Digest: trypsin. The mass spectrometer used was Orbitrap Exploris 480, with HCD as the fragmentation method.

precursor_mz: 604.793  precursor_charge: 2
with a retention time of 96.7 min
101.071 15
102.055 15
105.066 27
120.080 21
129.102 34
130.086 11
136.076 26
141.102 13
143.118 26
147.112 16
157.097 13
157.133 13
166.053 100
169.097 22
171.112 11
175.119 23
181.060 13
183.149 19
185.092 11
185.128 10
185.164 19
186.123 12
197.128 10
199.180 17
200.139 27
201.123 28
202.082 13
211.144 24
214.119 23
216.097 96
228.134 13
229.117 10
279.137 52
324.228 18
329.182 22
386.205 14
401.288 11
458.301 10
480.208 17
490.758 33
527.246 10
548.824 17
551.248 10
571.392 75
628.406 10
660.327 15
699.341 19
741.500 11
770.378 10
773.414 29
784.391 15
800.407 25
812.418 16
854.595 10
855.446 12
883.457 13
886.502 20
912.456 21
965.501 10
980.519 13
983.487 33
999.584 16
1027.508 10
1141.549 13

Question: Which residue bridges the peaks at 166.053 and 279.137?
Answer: A gap of 113.084 fits leucine or isoleucine (L/I), residue mass 113.084.

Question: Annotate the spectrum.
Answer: 166.053 (y1), 216.097 (b2), 279.137 (y2), 329.182 (b3), 480.208 (y4), 102.055 (Imm-E), 101.071 (Imm-Q), 386.205 (internal-LASN), 551.248 (y5), 527.246 (b5-H2O)

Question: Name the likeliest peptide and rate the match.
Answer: SQLSELASNLM(+15.99) [99%]
Apparently also in the isolation window: KLLDQGEAGDNVGLLLR, 3+, precursor 604.34. Ions: 175.119 (y1), 401.288 (y3), 571.392 (y5), 1027.508 (b10), 1141.549 (b11)